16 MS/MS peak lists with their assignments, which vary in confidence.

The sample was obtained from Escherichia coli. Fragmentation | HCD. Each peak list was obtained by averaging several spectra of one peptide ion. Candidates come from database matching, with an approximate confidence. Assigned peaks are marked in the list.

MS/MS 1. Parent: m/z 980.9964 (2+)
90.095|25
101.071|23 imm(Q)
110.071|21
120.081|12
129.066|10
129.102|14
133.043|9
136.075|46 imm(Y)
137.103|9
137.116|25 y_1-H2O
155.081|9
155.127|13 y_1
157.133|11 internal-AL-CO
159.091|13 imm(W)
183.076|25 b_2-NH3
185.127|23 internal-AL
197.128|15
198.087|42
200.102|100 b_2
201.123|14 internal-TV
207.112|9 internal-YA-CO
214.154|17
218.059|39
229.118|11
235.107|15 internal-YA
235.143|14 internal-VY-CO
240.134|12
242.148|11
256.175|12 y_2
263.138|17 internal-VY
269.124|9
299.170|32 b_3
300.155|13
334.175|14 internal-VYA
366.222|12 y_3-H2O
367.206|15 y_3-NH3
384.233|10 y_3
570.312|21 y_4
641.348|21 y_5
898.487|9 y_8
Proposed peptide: AQVYALNTSDGTVAWQTK[Label:13C(6)15N(2)]
Reliability: 90%
Could also be: none
Modifications: a heavy SILAC label on K18
Molecular formula: C80[13C]6H133N21[15N]2O29
Explained intensity: 64%
Taxon: Escherichia coli

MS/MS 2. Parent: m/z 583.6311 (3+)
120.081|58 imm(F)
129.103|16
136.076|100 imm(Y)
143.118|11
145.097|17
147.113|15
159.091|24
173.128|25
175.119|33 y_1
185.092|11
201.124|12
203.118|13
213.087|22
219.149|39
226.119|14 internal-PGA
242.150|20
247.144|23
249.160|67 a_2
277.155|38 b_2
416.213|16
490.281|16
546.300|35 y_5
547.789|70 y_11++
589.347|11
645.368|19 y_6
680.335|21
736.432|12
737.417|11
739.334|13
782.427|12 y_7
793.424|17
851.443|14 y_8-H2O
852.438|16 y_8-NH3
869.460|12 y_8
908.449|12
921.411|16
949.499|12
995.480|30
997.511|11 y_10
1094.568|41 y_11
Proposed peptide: YLVF[Deamidated]MPGASHVGVSQR
Reliability: 99%
Could also be: none
Modifications: deamidation on F4
Molecular formula: C79H121N21O22S
Explained intensity: 55%
Taxon: Escherichia coli

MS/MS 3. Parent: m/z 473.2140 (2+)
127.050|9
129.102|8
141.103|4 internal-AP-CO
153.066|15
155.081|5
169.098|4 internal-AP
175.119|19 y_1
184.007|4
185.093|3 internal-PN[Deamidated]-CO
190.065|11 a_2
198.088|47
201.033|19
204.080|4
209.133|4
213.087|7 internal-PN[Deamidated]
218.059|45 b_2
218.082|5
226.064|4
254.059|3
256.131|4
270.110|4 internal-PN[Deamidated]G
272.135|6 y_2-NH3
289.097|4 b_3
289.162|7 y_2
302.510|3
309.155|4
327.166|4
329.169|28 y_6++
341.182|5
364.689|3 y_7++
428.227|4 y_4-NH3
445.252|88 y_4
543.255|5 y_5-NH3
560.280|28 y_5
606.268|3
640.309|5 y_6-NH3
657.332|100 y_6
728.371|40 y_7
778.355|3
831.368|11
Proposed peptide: GC[Carbamidomethyl]APN[Deamidated]GVNR
Reliability: 99%
Could also be: none
Modifications: carbamidomethylation on C2 and deamidation on N5
Molecular formula: C36H60N14O14S
Explained intensity: 72%

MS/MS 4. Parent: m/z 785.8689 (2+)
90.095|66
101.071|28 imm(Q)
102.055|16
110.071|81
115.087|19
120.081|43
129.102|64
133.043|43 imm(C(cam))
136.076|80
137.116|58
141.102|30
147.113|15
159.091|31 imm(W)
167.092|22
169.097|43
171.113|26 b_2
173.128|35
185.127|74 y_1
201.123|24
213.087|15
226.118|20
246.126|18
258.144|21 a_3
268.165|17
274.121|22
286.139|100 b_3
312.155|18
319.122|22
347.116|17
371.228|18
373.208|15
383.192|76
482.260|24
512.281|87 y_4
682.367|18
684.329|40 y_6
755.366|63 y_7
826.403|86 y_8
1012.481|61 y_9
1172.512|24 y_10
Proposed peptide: IGDLC[Carbamidomethyl]WAAGDQQAR[Label:13C(6)15N(4)]
Reliability: 99%
Could also be: none
Modifications: carbamidomethylation on C5 and a heavy SILAC label on R14
Molecular formula: C59[13C]6H101N17[15N]4O22S
Explained intensity: 43%
Taxon: Escherichia coli

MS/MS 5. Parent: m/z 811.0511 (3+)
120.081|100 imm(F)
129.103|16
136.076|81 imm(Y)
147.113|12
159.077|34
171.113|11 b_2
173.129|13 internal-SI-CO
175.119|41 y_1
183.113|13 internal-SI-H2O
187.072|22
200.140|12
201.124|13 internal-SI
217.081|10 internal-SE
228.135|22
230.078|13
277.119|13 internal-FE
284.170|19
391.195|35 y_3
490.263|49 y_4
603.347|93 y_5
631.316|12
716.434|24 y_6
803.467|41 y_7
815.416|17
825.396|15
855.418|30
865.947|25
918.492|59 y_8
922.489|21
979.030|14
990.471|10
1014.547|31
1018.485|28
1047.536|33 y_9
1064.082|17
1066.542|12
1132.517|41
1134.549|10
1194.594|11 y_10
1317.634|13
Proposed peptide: VAFM[Carbamidomethyl]PWNGYNFEDSILVSER
Reliability: 90%
Could also be: [Carbamidomethyl]-VAFMPWNGYNFEDSILVSER [10%]
The doubt is over which residue is modified.
Modifications: carbamidomethylation on M4
Molecular formula: C111H159N27O33S
Explained intensity: 59%
Taxon: Escherichia coli

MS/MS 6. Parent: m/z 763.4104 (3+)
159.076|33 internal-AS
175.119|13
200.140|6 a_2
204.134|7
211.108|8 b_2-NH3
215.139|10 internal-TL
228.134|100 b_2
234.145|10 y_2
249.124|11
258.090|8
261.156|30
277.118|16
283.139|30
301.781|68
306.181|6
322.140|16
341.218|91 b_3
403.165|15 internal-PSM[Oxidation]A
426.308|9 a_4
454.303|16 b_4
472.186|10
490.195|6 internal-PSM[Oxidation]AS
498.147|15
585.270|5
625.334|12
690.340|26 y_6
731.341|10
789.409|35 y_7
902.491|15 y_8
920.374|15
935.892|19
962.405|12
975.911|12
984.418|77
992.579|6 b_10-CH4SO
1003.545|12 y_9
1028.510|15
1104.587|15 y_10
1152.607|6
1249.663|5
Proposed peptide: LNLIPSM[Oxidation]ASIQTTLVNNEVSK
Reliability: 90%
Could also be: none
Modifications: oxidation on M7
Molecular formula: C98H170N26O34S
Explained intensity: 50%
Taxon: Escherichia coli

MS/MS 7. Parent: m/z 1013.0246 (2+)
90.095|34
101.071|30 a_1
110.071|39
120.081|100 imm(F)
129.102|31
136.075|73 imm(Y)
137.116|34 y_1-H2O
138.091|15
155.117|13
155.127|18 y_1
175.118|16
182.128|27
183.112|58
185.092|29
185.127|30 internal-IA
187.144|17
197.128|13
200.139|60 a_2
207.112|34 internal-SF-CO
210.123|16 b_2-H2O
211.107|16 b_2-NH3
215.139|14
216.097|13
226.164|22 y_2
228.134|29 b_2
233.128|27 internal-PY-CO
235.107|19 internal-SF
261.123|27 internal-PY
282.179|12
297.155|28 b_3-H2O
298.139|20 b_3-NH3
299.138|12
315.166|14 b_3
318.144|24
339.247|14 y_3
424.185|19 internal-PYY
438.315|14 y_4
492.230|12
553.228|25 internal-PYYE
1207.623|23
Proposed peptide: QVSFTTPYYENSAVVIAK[Label:13C(6)15N(2)]
Reliability: 90%
Could also be: none
Modifications: a heavy SILAC label on K18
Molecular formula: C87[13C]6H141N19[15N]2O29
Explained intensity: 62%
Taxon: Escherichia coli

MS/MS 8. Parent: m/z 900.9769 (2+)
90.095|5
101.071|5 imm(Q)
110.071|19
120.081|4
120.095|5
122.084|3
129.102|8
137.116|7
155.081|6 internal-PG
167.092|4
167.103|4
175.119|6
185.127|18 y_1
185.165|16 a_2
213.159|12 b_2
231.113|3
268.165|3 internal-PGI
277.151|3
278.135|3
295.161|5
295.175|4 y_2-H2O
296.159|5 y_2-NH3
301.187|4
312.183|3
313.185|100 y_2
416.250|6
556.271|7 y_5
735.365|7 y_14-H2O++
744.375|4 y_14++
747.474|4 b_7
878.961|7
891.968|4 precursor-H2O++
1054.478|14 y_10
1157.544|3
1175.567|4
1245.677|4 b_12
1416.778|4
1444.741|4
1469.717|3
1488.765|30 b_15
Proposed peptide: LVTPGIR[Label:13C(6)15N(4)]PQGSEAGDQR[Label:13C(6)15N(4)]
Reliability: 90%
Could also be: none
Modifications: a heavy SILAC label on R7 and a heavy SILAC label on R17
Molecular formula: C62[13C]12H125N17[15N]8O26
Explained intensity: 67%
Taxon: Escherichia coli

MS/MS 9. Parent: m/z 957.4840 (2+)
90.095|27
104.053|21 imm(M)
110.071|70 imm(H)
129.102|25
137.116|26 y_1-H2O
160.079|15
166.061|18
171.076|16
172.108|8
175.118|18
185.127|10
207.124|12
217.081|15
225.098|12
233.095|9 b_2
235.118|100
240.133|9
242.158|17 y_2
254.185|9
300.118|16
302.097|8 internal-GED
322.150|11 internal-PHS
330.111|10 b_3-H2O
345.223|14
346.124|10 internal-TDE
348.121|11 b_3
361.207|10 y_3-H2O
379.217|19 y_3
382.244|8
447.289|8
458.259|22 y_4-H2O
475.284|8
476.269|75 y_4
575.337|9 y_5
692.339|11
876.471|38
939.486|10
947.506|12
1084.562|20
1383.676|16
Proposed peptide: MTDEAGEDAK[Label:13C(6)15N(2)]LVAVPHSK[Label:13C(6)15N(2)]
Reliability: 90%
Could also be: none
Modifications: a heavy SILAC label on K10 and a heavy SILAC label on K18
Molecular formula: C68[13C]12H132N18[15N]4O29S
Explained intensity: 42%
Taxon: Escherichia coli

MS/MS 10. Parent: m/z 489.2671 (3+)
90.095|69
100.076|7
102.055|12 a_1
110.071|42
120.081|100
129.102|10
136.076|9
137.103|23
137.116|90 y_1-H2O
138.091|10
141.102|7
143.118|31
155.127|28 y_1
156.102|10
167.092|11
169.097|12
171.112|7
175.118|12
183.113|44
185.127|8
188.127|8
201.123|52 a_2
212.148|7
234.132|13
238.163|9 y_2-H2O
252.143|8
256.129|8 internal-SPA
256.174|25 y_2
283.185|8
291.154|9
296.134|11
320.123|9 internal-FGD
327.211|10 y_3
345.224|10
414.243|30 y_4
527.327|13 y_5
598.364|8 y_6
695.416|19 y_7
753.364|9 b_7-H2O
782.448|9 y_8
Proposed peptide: EVFGDK[Label:13C(6)15N(2)]SPAISATK[Label:13C(6)15N(2)]
Reliability: 99%
Could also be: none
Modifications: a heavy SILAC label on K6 and a heavy SILAC label on K14
Molecular formula: C52[13C]12H104N12[15N]4O22
Explained intensity: 40%
Taxon: Escherichia coli

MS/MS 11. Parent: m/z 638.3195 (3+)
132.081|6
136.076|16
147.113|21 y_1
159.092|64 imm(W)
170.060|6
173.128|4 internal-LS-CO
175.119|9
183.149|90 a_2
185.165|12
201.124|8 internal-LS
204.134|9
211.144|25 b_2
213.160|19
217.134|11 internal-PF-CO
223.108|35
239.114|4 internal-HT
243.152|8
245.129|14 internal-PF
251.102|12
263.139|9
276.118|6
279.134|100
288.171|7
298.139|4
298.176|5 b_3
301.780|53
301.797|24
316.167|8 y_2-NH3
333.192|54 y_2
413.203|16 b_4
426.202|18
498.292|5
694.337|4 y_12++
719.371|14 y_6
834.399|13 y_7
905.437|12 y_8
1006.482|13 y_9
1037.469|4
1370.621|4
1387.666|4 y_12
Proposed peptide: PLSDLPFHTAN[Deamidated]GTLDWK
Reliability: 99%
Could also be: none
Modifications: deamidation on N11
Molecular formula: C88H129N21O27
Explained intensity: 51%
Taxon: Escherichia coli

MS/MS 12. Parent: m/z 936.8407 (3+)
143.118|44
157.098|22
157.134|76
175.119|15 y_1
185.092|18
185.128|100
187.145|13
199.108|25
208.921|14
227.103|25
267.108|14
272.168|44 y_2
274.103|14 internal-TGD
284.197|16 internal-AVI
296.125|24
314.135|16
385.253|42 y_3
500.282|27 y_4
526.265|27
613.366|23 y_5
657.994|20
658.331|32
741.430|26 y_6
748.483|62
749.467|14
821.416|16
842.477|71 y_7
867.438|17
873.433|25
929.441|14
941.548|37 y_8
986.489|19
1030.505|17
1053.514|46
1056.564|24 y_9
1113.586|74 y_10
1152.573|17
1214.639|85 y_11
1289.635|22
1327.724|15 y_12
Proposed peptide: M[Oxidation]FLTRIGFNSKAVITGDVTQIDLPR
Reliability: 99%
Could also be: none
Modifications: oxidation on M1
Molecular formula: C125H206N34O37S
Explained intensity: 41%
Taxon: Escherichia coli

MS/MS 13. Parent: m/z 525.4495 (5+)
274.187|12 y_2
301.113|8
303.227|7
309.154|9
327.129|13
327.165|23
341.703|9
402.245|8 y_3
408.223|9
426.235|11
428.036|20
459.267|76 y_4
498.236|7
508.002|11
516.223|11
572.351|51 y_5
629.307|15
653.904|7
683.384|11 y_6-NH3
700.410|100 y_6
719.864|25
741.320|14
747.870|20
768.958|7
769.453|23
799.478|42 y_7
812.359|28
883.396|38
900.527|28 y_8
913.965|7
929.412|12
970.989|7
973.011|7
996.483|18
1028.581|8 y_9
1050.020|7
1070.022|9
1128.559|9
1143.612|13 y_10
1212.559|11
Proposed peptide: GEVVNAAC[Carbamidomethyl]AVDAGS[Phospho]VDQTVQLGQVR
Reliability: 90%
Could also be: none
Modifications: carbamidomethylation on C8 and phosphorylation on S14
Molecular formula: C104H176N33O42PS
Explained intensity: 46%
Taxon: Escherichia coli

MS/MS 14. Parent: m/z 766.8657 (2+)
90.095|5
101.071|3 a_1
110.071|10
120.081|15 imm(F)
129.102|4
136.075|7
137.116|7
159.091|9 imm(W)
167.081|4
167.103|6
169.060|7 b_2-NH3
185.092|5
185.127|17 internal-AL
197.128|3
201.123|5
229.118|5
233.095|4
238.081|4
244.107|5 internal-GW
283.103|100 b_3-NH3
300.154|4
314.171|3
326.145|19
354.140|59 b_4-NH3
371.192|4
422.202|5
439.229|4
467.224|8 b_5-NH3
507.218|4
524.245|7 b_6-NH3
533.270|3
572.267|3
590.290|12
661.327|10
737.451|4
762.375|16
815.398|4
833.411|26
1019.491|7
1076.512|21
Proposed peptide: QGNALGWATAGGSGFR[Ammonia-loss]
Reliability: 60%
Could also be: something else [40%]

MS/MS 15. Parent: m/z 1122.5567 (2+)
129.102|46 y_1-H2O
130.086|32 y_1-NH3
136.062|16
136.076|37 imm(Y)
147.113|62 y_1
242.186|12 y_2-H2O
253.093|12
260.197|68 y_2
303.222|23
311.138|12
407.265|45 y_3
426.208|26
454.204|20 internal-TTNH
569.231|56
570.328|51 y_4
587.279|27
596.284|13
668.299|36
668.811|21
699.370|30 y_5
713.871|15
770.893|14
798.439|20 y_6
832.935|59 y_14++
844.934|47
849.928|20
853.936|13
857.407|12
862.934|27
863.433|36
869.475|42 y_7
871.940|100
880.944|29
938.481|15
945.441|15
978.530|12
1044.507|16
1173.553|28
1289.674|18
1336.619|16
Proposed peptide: T[Phospho]IERTTNHDVKAVEYFLK
Reliability: 55%
Could also be: TIERTT[Phospho]NHDVKAVEYFLK [20%]; TIERT[Phospho]TNHDVKAVEYFLK [15%]
The doubt is over which residue is modified.
Taxon: Escherichia coli

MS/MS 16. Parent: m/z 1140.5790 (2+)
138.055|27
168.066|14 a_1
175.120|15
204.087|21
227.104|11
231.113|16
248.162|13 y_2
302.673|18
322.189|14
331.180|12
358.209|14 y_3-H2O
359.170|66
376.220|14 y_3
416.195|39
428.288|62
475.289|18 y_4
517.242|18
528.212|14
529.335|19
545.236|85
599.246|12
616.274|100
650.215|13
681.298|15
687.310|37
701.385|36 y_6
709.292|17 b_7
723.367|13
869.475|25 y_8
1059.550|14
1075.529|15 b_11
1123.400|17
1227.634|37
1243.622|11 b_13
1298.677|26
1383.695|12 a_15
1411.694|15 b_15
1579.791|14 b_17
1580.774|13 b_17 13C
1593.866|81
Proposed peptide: F[Trioxidation]GQGEAAPVVAPAPAPAPEVQTK
Reliability: 90%
Could also be: none
Modifications: trioxidation on F1
Molecular formula: C101H158N26O34
Explained intensity: 22%
Taxon: Escherichia coli